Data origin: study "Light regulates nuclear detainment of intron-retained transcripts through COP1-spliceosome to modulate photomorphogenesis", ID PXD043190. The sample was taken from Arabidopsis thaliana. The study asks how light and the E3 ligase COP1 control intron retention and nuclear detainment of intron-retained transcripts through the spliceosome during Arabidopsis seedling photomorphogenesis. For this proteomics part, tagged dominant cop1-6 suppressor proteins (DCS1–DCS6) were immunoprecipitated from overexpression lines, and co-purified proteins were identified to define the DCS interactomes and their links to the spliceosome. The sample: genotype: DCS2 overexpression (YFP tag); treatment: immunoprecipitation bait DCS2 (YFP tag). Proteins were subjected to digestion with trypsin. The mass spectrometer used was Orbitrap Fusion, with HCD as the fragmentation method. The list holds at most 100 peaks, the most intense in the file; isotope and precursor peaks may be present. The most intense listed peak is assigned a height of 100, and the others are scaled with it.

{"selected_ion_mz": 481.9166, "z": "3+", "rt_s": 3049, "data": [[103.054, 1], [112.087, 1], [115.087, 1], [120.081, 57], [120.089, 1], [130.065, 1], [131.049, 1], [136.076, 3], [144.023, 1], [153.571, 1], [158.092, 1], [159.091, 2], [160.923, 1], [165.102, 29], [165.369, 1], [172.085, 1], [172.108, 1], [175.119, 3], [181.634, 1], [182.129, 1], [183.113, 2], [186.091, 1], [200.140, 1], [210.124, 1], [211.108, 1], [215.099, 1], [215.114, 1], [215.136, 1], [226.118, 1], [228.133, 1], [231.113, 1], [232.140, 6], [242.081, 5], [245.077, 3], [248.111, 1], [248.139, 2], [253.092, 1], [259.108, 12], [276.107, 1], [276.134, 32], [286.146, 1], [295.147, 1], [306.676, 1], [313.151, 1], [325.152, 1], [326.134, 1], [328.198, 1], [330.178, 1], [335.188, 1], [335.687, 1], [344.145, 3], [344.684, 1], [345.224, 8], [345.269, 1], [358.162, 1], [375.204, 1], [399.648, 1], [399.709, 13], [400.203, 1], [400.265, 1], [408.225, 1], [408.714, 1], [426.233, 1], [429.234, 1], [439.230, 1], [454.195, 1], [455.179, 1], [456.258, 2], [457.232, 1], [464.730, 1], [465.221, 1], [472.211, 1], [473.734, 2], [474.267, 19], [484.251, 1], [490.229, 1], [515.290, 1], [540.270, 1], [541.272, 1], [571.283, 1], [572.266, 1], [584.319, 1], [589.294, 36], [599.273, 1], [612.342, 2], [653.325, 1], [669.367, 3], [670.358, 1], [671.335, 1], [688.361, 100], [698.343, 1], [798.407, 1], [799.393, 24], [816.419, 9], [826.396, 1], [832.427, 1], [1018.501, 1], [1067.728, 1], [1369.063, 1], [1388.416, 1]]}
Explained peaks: 669.367 y(6), 136.076 immonium Y, 612.342 y(5), 159.091 immonium W, 832.427 y(7), 408.225 b(4)-H2O, 306.676 y(5)++, 426.233 b(4), 313.151 b(3), 226.118 b(2), 400.265 y(3), 335.188 y(6)++, 112.087 immonium R-NH3, 335.687 y(6)++ isotope, 1018.501 y(8), 515.290 y(4)
Possible identities:
1. PQSIWYGPDRPK	0.60
2. GDGGGGKDRIDALGR	0.10
3. anything else	0.30
Precursor neutral mass: 1442.728 Da